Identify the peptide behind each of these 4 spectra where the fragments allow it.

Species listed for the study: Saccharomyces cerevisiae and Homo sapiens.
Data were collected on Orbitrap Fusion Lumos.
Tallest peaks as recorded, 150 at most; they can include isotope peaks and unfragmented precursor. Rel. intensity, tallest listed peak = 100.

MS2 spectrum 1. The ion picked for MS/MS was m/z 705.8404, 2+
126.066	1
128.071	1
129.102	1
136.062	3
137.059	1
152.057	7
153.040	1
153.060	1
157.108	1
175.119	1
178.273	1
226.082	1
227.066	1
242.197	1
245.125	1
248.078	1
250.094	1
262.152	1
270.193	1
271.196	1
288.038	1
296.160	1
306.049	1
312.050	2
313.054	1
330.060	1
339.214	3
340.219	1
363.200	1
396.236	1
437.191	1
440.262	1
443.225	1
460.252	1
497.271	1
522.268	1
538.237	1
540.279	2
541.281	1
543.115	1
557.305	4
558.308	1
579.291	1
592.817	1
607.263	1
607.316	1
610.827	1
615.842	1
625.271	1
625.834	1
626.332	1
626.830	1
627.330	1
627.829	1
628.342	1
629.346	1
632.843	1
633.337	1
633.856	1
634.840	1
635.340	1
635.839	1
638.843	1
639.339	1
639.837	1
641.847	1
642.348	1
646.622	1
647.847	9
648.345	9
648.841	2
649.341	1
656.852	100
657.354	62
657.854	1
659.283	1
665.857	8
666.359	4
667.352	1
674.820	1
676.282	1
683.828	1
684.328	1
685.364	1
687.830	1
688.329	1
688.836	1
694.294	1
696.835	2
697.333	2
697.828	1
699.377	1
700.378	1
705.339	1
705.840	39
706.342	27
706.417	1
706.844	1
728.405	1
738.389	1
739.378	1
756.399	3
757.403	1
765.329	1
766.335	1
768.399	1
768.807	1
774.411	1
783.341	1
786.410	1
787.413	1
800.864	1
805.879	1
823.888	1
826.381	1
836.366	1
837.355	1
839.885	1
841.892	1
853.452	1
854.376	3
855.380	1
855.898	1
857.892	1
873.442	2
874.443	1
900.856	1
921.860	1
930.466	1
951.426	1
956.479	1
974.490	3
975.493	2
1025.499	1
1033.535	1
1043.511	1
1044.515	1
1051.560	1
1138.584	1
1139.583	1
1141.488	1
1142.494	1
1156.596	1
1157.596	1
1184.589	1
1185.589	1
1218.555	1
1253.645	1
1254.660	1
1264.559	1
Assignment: RLS[Phospho]TSSAAPPTSR - confident
Chemical formula: C54H96N19O23P
Explained intensity: 80%
Precursor neutral mass: 1409.666 Da
Peak assignments: 656.852 -> parent-H3PO4^2+; 657.354 -> parent-H3PO4^2+ isotope; 705.840 -> parent^2+; 706.342 -> parent^2+ isotope; 557.305 -> y5; 974.490 -> y10; 854.376 -> b8; 756.399 -> b8-H3PO4; 339.214 -> b3-H3PO4; 697.333 -> parent-NH3^2+; 696.835 -> parent-H2O^2+; 540.279 -> y5-NH3; 873.442 -> y9; 975.493 -> y10 isotope; 270.193 -> b2; 1043.511 -> y11-H3PO4; 175.119 -> y1; 786.410 -> y8; 657.854 -> parent-H3PO4^2+ 2nd isotope; 628.342 -> y6; 1156.596 -> y12-H3PO4; 699.377 -> y7; 440.262 -> b4-H3PO4; 558.308 -> y5 isotope; 706.844 -> parent^2+ 2nd isotope; 1141.488 -> y11; 855.380 -> b8 isotope; 757.403 -> b8-H3PO4 isotope; 697.828 -> parent-NH3^2+ isotope; 874.443 -> y9 isotope; 1044.515 -> y11-H3PO4 isotope; 1138.584 -> b12-H3PO4; 783.341 -> b7; 460.252 -> y4; 157.108 -> y1-H2O; 787.413 -> y8 isotope; 853.452 -> b9-H3PO4; 1157.596 -> y12-H3PO4 isotope; 765.329 -> b7-H2O; 1139.583 -> b12-H3PO4 isotope; 685.364 -> b7-H3PO4; 607.263 -> b5-H2O; 541.281 -> y5-NH3 isotope; 629.346 -> y6 isotope; 836.366 -> b8-H2O; 956.479 -> y10-H2O; 826.381 -> a8; 700.378 -> y7 isotope; 340.219 -> b3-H3PO4 isotope; 262.152 -> y2; 1142.494 -> y11 isotope; 694.294 -> b6-H2O; 1051.560 -> b11-H3PO4; 837.355 -> b8-NH3; 242.197 -> a2; 766.335 -> b7-H2O isotope; 296.160 -> int PPT; 245.125 -> y2-NH3; 443.225 -> y4-NH3; 538.237 -> b4; 951.426 -> b9; 437.191 -> b3; 768.399 -> y8-H2O; 625.271 -> b5; 363.200 -> y3; 271.196 -> b2 isotope; 1218.555 -> b12-H2O

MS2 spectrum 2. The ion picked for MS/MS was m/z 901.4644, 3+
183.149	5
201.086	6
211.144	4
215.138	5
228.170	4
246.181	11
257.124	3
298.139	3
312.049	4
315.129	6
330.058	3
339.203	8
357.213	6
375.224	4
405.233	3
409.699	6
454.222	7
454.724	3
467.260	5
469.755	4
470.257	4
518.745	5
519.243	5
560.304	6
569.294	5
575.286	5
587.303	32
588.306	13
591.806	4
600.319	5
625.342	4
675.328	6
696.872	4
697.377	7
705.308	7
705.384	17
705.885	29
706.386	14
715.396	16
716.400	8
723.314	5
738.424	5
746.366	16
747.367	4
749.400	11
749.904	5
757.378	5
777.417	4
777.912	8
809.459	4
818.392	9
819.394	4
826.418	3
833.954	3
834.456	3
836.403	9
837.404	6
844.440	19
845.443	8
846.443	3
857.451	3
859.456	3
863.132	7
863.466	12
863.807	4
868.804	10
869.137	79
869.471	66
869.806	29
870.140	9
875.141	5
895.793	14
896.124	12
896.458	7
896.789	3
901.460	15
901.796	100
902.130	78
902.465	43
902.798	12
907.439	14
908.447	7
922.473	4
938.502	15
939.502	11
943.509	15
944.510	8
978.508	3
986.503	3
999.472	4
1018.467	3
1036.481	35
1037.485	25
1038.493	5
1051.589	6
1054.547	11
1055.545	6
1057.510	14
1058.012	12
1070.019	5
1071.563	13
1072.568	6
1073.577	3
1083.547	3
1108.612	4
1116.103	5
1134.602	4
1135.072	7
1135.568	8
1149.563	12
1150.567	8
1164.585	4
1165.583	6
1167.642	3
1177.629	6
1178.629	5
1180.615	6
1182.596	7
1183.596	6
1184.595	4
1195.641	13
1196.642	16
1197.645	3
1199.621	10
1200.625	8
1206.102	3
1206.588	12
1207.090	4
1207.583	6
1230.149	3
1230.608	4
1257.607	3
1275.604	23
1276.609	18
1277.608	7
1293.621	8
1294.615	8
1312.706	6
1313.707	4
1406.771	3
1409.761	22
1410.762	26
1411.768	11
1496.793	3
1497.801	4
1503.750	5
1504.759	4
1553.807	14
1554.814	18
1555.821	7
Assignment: RIS[Phospho]NATIAEIGSPLQQVEKPDEVK - confident
Chemical formula: C113H193N32O42P
Explained intensity: 58%
Precursor neutral mass: 2701.371 Da
Peak assignments: 1036.481 -> b9; 587.303 -> y5; 705.885 -> y12^2+ isotope; 1410.762 -> y12 isotope; 1037.485 -> b9 isotope; 1275.604 -> b12-H2O; 1409.761 -> y12; 844.440 -> y7; 1554.814 -> y14 isotope; 1276.609 -> b12-H2O isotope; 705.384 -> y12^2+; 715.396 -> y6; 1196.642 -> b12-H3PO4 isotope; 901.460 -> parent^3+; 938.502 -> b9-H3PO4; 943.509 -> y8; 907.439 -> b8; 706.386 -> y12^2+ 2nd isotope; 895.793 -> parent-NH3^3+; 1553.807 -> y14; 1071.563 -> y9; 1195.641 -> b12-H3PO4; 588.306 -> y5 isotope; 1149.563 -> b10; 1206.588 -> b11; 896.124 -> parent-NH3^3+ isotope; 939.502 -> b9-H3PO4 isotope; 246.181 -> y2; 1054.547 -> y9-NH3; 1411.768 -> y12 2nd isotope; 1199.621 -> y10; 868.804 -> parent-H3PO4^3+; 818.392 -> b7-H2O; 836.403 -> b7; 716.400 -> y6 isotope; 1294.615 -> b12 isotope; 1150.567 -> b10 isotope; 944.510 -> y8 isotope; 1200.625 -> y10 isotope; 845.443 -> y7 isotope; 339.203 -> int PLQ; 1293.621 -> b12; 777.912 -> y14^2+ isotope; 705.308 -> b6-H2O; 1555.821 -> y14 2nd isotope; 908.447 -> b8 isotope; 1277.608 -> b12-H2O 2nd isotope; 896.458 -> parent-NH3^3+ 2nd isotope; 454.222 -> b8^2+; 1182.596 -> y10-NH3; 1183.596 -> y10-NH3 isotope; 201.086 -> int AE; 1055.545 -> y9-NH3 isotope; 409.699 -> b7-H2O^2+; 1051.589 -> b10-H3PO4; 1312.706 -> y11; 357.213 -> y3-H2O; 837.404 -> b7 isotope; 1207.583 -> b11 isotope; 1072.568 -> y9 isotope; 575.286 -> b10^2+; 569.294 -> y5-H2O; 738.424 -> b7-H3PO4; 215.138 -> int TI; 1503.750 -> b14; 519.243 -> b9^2+ isotope; 183.149 -> int PL-CO; 518.745 -> b9^2+; 723.314 -> b6; 600.319 -> y10^2+; 467.260 -> int PLQQ; 1038.493 -> b9 2nd isotope; 1313.707 -> y11 isotope; 819.394 -> b7-H2O isotope; 211.144 -> int PL; 625.342 -> b6-H3PO4; 777.417 -> y14^2+; 228.170 -> y2-H2O; 375.224 -> y3; 591.806 -> y10-NH3^2+; 809.459 -> b8-H3PO4; 1108.612 -> b11-H3PO4; 1164.585 -> b21^2+; 469.755 -> b9-H3PO4^2+; 1497.801 -> y13 isotope; 470.257 -> b9-H3PO4^2+ isotope; 696.872 -> y12-NH3^2+; 1504.759 -> b14 isotope; 1184.595 -> y10-NH3 2nd isotope; 833.954 -> y15^2+; 1496.793 -> y13; 846.443 -> y7 2nd isotope; 454.724 -> b8^2+ isotope; 1197.645 -> b12-H3PO4 2nd isotope; 257.124 -> int QQ; 1018.467 -> b9-H2O; 834.456 -> y15^2+ isotope; 1073.577 -> y9 2nd isotope; 896.789 -> parent-NH3^3+ 3rd isotope; 405.233 -> b8-H3PO4^2+

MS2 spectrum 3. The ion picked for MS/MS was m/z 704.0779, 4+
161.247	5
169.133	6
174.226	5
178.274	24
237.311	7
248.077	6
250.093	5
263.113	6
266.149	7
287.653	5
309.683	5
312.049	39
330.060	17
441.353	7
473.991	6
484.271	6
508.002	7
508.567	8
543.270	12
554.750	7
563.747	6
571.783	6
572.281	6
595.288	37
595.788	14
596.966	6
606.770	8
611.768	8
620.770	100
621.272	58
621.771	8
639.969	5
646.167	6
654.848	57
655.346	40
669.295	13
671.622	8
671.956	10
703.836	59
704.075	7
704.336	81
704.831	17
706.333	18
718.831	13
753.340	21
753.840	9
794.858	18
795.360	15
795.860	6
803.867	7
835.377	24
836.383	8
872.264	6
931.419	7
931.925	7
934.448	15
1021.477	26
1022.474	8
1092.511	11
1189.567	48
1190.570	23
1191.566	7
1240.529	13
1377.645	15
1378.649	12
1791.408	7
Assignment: TRRSETES[Phospho]VNPVSTPASVEYHAGMK - doubtful; else TRRS[Phospho]ETESVNPVSTPASVEYHAGMK - doubtful; else TRRSET[Phospho]ESVNPVSTPASVEYHAGMK - doubtful; else T[Phospho]RRSETESVNPVSTPASVEYHAGMK - doubtful
Precursor neutral mass: 2812.282 Da
Peak assignments, taking the likeliest candidate: 620.770 -> b10^2+; 621.272 -> b10^2+ isotope; 1189.567 -> y11; 595.288 -> y11^2+; 1021.477 -> y9; 835.377 -> y7; 1190.570 -> y11 isotope; 753.340 -> b13-H2O^2+; 706.333 -> y6; 934.448 -> y8; 1377.645 -> y13; 595.788 -> y11^2+ isotope; 1240.529 -> b10; 718.831 -> b12^2+; 669.295 -> b11^2+; 1378.649 -> y13 isotope; 543.270 -> y5; 1092.511 -> y10; 753.840 -> b13-H2O^2+ isotope; 1022.474 -> y9 isotope; 621.771 -> b10^2+ 2nd isotope; 611.768 -> b10-H2O^2+; 508.567 -> b13^3+; 836.383 -> y7 isotope; 704.075 -> parent^4+; 931.925 -> b17-H2O^2+ isotope; 803.867 -> b14-H2O^2+; 931.419 -> b17-H2O^2+; 1191.566 -> y11 2nd isotope; 571.783 -> b10-H3PO4^2+; 563.747 -> b9^2+; 572.281 -> b10-H3PO4^2+ isotope

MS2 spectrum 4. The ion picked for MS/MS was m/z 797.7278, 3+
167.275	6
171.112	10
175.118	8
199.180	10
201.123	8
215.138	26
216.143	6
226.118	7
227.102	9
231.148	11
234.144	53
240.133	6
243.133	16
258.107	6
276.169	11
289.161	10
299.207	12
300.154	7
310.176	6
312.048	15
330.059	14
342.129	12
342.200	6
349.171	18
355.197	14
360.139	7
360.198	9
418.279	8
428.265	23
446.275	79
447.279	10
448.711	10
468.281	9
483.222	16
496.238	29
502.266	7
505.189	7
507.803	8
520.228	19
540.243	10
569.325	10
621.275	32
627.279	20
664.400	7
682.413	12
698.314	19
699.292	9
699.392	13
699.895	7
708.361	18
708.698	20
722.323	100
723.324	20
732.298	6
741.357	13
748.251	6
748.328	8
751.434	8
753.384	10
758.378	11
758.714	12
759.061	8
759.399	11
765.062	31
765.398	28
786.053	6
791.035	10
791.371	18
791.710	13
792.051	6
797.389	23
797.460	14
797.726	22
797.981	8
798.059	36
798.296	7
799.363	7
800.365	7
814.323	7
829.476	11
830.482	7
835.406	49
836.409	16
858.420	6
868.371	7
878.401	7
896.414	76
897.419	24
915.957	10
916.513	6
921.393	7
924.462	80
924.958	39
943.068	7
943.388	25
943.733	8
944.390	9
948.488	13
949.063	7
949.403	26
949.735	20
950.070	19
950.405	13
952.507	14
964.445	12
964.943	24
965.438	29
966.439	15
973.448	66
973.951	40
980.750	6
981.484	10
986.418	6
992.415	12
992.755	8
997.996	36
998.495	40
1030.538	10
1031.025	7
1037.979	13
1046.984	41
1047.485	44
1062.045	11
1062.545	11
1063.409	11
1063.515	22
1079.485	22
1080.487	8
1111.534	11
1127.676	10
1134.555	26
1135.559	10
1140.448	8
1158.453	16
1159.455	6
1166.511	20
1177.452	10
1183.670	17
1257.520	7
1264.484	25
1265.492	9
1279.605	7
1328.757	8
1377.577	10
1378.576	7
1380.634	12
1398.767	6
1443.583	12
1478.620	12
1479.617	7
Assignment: GIKFPEKLTLSNS[Phospho]PTAMFDSK - confident
Chemical formula: C104H168N25O35PS
Explained intensity: 54%
Precursor neutral mass: 2390.162 Da
Peak assignments: 924.462 -> y17-H3PO4^2+; 446.275 -> b4; 896.414 -> y8; 973.448 -> y17^2+; 234.144 -> y2; 1047.485 -> y18^2+ isotope; 1046.984 -> y18^2+; 998.495 -> y18-H3PO4^2+ isotope; 973.951 -> y17^2+ isotope; 924.958 -> y17-H3PO4^2+ isotope; 997.996 -> y18-H3PO4^2+; 798.059 -> parent^3+ isotope; 765.062 -> parent-H3PO4^3+; 965.438 -> y17-NH3^2+ isotope; 496.238 -> y4; 765.398 -> parent-H3PO4^3+ isotope; 215.138 -> int LT; 1264.484 -> y11; 964.943 -> y17-NH3^2+; 897.419 -> y8 isotope; 428.265 -> b4-H2O; 797.726 -> parent^3+; 1166.511 -> y11-H3PO4; 627.279 -> y5; 698.314 -> y6; 349.171 -> y3; 483.222 -> y9-H3PO4^2+; 355.197 -> int PEK; 699.392 -> b13-H3PO4^2+; 1037.979 -> y18-H2O^2+; 682.413 -> int PEKLTL; 1380.634 -> y13-H3PO4; 964.445 -> y17-H2O^2+; 299.207 -> b3; 1478.620 -> y13; 1062.045 -> y19-H3PO4^2+; 1062.545 -> y19-H3PO4^2+ isotope; 276.169 -> int KF; 1063.409 -> y9; 171.112 -> b2; 448.711 -> y8^2+; 540.243 -> y10-H3PO4^2+; 1177.452 -> y10; 1127.676 -> b10; 1377.577 -> y12; 569.325 -> int PEKLT; 447.279 -> b4 isotope; 1265.492 -> y11 isotope; 227.102 -> int PE; 468.281 -> int PEKL; 201.123 -> int LS; 418.279 -> a4; 507.803 -> b9^2+; 1328.757 -> b12; 878.401 -> y8-H2O; 1279.605 -> y12-H3PO4; 699.895 -> b13-H3PO4^2+ isotope; 502.266 -> int KFPE; 1378.576 -> y12 isotope; 799.363 -> y7; 800.365 -> y7 isotope; 1479.617 -> y13 isotope; 216.143 -> int LT isotope